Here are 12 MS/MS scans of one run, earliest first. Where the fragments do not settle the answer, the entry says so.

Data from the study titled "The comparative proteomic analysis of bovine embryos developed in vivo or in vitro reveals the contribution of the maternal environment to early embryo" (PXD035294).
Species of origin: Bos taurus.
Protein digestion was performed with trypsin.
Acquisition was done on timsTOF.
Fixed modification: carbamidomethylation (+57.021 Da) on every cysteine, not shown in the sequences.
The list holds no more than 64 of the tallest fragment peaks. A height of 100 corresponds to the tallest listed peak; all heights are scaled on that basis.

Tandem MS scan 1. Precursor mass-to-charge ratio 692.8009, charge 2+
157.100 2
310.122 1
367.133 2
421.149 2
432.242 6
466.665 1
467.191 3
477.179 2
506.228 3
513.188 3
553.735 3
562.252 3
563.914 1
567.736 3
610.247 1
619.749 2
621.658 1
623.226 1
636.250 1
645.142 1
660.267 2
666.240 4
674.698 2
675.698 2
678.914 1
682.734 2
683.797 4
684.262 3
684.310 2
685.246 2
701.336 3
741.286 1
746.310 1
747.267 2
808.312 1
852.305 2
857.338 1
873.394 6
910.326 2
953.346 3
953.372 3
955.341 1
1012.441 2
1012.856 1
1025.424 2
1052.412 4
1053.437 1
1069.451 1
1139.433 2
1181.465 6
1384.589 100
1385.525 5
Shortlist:
* TGSEHGDGPDVEGK 99%
Calculated monoisotopic mass: 1383.5903 Da
Explained intensity: 67%
Peak labels:
- 367.133: int. HGDG
- 432.242: y4
- 477.179: b10++
- 619.749: b13++
- 666.240: b7-H2O
- 683.797: prec-H2O++
- 684.262: b7
- 684.310: y7-NH3
- 701.336: y7
- 741.286: b8
- 873.394: y9
- 953.372: b10
- 1052.412: b11
- 1181.465: b12
- 1384.589: prec

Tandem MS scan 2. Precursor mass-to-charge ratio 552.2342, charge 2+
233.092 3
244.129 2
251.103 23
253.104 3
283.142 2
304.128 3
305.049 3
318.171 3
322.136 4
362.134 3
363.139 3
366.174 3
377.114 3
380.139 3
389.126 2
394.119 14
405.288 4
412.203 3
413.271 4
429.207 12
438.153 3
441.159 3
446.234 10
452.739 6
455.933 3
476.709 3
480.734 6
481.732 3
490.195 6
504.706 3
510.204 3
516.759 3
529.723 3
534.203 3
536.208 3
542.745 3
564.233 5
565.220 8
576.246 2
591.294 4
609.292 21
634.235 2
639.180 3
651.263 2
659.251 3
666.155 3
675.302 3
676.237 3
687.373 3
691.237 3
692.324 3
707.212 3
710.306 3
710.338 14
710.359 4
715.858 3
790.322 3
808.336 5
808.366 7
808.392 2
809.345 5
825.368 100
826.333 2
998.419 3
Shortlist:
* DYDTYQGNK 99%
Calculated monoisotopic mass: 1102.4567 Da
Explained intensity: 54%
Peak labels:
- 244.129: y2-NH3
- 251.103: a2
- 318.171: y3
- 380.139: int. YDT
- 394.119: b3
- 429.207: y4-NH3
- 446.234: y4
- 609.292: y5
- 692.324: y6-H2O
- 710.338: y6
- 808.336: y7-NH3
- 825.368: y7

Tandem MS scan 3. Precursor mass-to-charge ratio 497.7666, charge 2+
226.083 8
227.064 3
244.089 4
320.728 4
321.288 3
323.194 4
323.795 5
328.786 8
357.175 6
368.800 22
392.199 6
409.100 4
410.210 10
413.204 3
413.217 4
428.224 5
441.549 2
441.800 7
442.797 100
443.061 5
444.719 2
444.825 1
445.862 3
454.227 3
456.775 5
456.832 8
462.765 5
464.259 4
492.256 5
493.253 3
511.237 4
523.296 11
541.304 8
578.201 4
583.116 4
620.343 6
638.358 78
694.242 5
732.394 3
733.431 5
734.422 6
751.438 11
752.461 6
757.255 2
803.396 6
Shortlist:
* DALGPKHKE 45%
* DAGLPKHKE 40%
The peaks leave doubt about the order of one residue pair.
Peak labels (best match):
- 357.175: b4
- 413.217: y3
- 454.227: b5
- 523.296: y4-H2O
- 541.304: y4
- 620.343: y5-H2O
- 638.358: y5

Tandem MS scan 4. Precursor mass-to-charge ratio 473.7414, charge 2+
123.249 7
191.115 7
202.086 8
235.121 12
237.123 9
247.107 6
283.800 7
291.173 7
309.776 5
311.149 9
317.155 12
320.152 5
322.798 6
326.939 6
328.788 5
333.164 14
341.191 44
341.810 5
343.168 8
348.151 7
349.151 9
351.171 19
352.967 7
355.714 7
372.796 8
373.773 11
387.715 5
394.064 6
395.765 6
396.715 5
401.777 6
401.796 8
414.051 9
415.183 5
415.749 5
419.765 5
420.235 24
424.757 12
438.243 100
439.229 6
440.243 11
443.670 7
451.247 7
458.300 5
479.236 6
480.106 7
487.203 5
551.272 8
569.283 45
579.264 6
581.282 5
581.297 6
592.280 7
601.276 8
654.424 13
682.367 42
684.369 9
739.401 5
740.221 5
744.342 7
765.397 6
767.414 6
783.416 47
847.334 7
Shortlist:
* YTLMPHGK 99%
Calculated monoisotopic mass: 945.4742 Da
Explained intensity: 44%
Peak labels:
- 237.123: a2
- 247.107: b2-H2O
- 341.191: y3
- 420.235: y4-H2O
- 438.243: y4
- 569.283: y5
- 682.367: y6
- 765.397: y7-H2O
- 783.416: y7

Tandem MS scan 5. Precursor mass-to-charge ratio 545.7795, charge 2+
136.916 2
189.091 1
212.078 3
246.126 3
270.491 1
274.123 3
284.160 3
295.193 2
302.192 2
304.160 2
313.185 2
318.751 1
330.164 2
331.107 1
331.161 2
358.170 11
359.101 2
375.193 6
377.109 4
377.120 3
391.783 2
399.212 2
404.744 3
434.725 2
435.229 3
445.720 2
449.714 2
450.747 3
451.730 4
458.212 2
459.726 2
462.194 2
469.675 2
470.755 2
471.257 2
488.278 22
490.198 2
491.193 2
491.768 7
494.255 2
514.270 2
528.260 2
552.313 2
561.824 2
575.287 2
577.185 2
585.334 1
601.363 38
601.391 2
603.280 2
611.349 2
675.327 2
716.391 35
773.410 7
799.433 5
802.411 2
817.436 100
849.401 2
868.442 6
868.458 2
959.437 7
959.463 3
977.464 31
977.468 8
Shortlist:
* LCTDLLAER 99%
Calculated monoisotopic mass: 1089.5488 Da
Explained intensity: 64%
Peak labels:
- 246.126: a2
- 274.123: b2
- 304.160: y2
- 330.164: int. TDL
- 358.170: y3-NH3
- 359.101: int. CTD-H2O
- 375.193: y3
- 377.109: int. CTD
- 471.257: y4-NH3
- 488.278: y4
- 490.198: b4
- 575.287: a5
- 601.363: y5
- 603.280: b5
- 716.391: y6
- 799.433: y7-H2O
- 817.436: y7
- 959.463: y8-H2O
- 977.468: y8

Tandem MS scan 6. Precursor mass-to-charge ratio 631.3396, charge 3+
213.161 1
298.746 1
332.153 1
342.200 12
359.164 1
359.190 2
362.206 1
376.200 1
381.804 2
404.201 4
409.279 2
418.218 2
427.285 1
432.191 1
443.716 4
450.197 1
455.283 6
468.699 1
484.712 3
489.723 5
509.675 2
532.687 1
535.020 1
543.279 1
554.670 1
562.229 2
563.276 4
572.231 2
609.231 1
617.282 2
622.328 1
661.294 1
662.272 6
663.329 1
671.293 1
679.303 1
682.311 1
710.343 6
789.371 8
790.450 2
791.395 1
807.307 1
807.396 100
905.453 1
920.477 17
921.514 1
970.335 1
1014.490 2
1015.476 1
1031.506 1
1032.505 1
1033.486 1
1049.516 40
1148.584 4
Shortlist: no reliable match

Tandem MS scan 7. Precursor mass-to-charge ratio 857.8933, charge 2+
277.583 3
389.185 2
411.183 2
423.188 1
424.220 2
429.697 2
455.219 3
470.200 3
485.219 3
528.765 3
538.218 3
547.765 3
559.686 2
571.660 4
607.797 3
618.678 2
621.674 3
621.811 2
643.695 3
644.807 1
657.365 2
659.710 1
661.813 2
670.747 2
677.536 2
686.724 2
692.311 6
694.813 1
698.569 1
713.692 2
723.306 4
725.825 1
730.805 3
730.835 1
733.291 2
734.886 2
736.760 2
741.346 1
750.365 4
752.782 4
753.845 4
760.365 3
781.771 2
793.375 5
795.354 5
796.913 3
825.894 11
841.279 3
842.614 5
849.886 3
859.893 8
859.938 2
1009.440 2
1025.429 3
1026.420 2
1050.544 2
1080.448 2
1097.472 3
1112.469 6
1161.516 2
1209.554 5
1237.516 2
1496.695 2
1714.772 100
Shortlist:
* MSLSALSEMARDEM[+15.9949]K 75%
* MSLSALSEM[+15.9949]ARDEMK 10%
These differ only in where the modification sits.
Peak labels (best match):
- 423.188: y3
- 538.218: y4
- 692.311: y12++
- 825.894: prec-CH4SO++
- 1025.429: y8
- 1112.469: y9
- 1496.695: y13
- 1714.772: prec

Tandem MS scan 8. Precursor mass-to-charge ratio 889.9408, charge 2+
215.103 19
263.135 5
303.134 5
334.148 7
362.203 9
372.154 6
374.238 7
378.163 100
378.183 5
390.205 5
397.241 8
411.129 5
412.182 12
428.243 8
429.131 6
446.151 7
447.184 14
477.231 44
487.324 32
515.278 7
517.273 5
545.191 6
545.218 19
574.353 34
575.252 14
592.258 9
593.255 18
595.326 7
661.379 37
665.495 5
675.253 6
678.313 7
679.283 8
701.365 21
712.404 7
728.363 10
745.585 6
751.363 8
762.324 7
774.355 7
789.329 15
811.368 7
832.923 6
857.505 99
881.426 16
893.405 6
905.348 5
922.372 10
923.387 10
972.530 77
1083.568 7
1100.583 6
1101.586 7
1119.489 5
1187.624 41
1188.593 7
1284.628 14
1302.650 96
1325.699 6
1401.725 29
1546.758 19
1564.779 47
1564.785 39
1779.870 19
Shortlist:
* DVYVDSQDPVSSLQVK 99%
Calculated monoisotopic mass: 1777.8734 Da
Explained intensity: 71%
Peak labels:
- 215.103: b2
- 362.203: int. VYV
- 374.238: y3
- 378.163: b3
- 446.151: int. DSQD
- 477.231: b4
- 487.324: y4
- 574.353: y5
- 592.258: b5
- 661.379: y6
- 679.283: b6
- 701.365: y13++
- 789.329: b7-H2O
- 857.505: y8
- 881.426: prec-NH3++
- 905.348: b8-NH3
- 922.372: b8
- 972.530: y9
- 1083.568: y10-NH3
- 1100.583: y10
- 1101.586: y10 isotope
- 1187.624: y11
- 1284.628: y12-H2O
- 1302.650: y12
- 1401.725: y13
- 1546.758: y14-H2O
- 1564.785: y14

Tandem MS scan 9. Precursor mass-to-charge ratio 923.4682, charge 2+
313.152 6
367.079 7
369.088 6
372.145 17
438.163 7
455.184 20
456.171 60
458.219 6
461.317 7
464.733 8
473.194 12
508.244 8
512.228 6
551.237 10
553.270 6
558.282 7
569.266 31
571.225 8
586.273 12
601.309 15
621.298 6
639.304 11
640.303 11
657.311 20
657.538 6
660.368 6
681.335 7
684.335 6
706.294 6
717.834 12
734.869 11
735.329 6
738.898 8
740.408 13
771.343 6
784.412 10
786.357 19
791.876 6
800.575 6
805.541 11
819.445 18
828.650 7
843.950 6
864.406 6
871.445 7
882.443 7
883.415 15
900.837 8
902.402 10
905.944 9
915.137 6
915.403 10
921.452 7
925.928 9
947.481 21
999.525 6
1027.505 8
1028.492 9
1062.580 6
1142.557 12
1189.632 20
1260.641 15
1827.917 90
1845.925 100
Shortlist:
* QDQTLAELQNNMTLVK 90%
Calculated monoisotopic mass: 1844.9302 Da
Explained intensity: 48%
Peak labels:
- 372.145: b3
- 455.184: b4-H2O
- 456.171: b4-NH3
- 458.219: int. DQTL
- 473.194: b4
- 558.282: a5
- 569.266: b5-NH3
- 586.273: b5
- 639.304: b6-H2O
- 640.303: b6-NH3
- 657.311: b6
- 786.357: b7
- 819.445: y7
- 947.481: y8
- 1027.505: b9
- 1189.632: y10
- 1260.641: y11
- 1845.925: prec

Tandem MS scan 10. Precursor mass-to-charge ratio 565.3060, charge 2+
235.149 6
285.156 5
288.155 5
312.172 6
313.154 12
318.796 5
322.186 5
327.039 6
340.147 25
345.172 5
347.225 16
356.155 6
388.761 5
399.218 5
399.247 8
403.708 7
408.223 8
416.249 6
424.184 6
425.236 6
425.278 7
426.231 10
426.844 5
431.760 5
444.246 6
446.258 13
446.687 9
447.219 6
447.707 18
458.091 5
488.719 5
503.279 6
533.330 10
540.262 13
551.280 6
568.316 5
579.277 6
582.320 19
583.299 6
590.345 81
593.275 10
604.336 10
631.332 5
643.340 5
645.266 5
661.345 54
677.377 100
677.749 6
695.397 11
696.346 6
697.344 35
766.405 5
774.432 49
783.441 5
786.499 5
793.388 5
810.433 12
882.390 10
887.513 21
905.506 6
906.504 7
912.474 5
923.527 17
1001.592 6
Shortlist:
* [-17.0265]-QLDLSGSVLSK 99%
Calculated monoisotopic mass: 1128.6027 Da
Explained intensity: 33%
Peak labels:
- 340.147: b3
- 345.172: int. LSGS
- 347.225: y3
- 444.246: y9-H2O++
- 533.330: y5
- 540.262: b5
- 579.277: b6-H2O
- 590.345: y6
- 677.377: y7

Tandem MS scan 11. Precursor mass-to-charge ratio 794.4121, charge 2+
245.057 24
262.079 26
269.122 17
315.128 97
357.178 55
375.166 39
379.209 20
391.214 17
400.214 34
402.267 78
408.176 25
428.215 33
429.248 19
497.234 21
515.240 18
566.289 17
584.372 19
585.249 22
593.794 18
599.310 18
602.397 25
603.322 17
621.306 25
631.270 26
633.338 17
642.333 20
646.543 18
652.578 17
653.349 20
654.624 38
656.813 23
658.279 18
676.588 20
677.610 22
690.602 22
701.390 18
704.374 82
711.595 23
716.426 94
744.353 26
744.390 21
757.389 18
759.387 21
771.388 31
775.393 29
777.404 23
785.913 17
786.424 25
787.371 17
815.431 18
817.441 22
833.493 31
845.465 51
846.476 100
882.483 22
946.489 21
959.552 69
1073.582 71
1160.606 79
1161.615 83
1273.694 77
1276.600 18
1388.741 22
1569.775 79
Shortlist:
* AQDLSDLENTVAALK 99%
Calculated monoisotopic mass: 1586.8152 Da
Explained intensity: 38%
Peak labels:
- 315.128: b3
- 400.214: a4
- 402.267: y4
- 428.215: b4
- 497.234: b5-H2O
- 515.240: b5
- 584.372: y6-H2O
- 602.397: y6
- 716.426: y7
- 785.913: prec-NH3++
- 845.465: y8
- 1073.582: y10
- 1160.606: y11
- 1161.615: y11 isotope
- 1273.694: y12
- 1388.741: y13

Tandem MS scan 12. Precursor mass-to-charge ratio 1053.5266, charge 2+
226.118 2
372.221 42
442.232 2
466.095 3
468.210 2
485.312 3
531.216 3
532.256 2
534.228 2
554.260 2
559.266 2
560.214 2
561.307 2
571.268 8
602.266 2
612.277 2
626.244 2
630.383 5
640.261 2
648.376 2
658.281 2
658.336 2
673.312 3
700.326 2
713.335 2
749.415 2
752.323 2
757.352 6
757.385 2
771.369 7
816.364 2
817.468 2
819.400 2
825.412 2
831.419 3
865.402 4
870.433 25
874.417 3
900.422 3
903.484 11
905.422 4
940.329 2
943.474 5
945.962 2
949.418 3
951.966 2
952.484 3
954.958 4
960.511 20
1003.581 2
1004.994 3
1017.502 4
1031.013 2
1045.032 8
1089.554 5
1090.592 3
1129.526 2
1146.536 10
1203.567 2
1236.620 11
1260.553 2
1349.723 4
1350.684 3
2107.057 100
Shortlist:
* VVAGDEWLFEGPGTYIPQK 99%
Calculated monoisotopic mass: 2105.0470 Da
Explained intensity: 45%
Peak labels:
- 226.118: int. PQ
- 372.221: y3
- 442.232: b5
- 485.312: y4
- 571.268: b6
- 648.376: y5
- 749.415: y6
- 757.352: b7
- 870.433: b8
- 903.484: y8
- 943.474: y9-NH3
- 945.962: y17-NH3++
- 960.511: y9
- 1017.502: b9
- 1045.032: prec-NH3++
- 1089.554: y10
- 1146.536: b10
- 1203.567: b11
- 1236.620: y11
- 1349.723: y12